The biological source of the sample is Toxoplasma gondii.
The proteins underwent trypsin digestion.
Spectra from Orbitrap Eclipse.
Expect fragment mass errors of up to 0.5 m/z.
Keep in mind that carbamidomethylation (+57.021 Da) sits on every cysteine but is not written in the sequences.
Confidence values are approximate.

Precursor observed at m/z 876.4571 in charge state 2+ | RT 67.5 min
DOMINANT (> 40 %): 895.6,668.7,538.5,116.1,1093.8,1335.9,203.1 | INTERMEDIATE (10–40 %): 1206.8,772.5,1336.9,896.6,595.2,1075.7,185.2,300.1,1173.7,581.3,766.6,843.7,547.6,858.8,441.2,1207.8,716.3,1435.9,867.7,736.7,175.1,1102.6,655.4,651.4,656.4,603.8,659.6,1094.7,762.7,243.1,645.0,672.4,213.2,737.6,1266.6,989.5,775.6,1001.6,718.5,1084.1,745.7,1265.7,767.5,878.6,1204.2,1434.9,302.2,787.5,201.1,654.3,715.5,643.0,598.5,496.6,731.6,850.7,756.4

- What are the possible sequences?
  KPLLENAEPTIEVDSP [99%]

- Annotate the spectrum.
  b8+ at 895.6; b12++ at 668.7; y1+ at 116.1; b10+ at 1093.8; b12+ at 1335.9; y2+ at 203.1; b11+ at 1206.8; b12+ isotope at 1336.9; b8+ isotope at 896.6; b10-H2O+ at 1075.7; b7+ at 766.6; b10++ at 547.6; b11+ isotope at 1207.8; p-H2O++ at 867.7; b10+ isotope at 1094.7; b14++ at 775.6; b7+ isotope at 767.5; b8-NH3+ at 878.6; b13+ at 1434.9

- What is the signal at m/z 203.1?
  m/z 203.1: y2+, the last 2 residues (SP), charge 1+.

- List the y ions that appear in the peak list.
  y1 and y2.

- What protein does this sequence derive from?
  Transmembrane protein (TGME49_246450, A0A125YYV9), residues 236 to 251.